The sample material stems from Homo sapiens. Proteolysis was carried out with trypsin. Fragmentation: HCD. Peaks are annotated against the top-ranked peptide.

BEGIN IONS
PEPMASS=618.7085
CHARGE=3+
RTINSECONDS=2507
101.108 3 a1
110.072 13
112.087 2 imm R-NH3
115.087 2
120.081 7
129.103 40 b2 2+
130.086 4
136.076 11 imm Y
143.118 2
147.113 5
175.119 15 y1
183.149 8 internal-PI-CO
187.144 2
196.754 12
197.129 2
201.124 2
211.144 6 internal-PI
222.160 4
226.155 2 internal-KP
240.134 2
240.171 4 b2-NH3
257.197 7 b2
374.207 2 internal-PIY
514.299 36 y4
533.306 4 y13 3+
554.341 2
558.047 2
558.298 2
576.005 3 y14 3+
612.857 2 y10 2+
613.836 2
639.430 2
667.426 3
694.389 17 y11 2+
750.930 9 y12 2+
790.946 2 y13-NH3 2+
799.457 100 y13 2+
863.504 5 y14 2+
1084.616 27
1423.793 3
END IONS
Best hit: KKPIYINVIRDPIER (99%)
Mods: none; Monoisotopic mass: 1853.0887 Da; Mass error: +8.1 ppm; Share of listed intensity explained: 74%; Bonds covered: 7 of 14; Source protein: Heparan sulfate 2-O-sulfotransferase 1 (HS2ST1, Q7LGA3); Residues: 155-169; Species: Homo sapiens; Precursor neutral mass: 1853.104 Da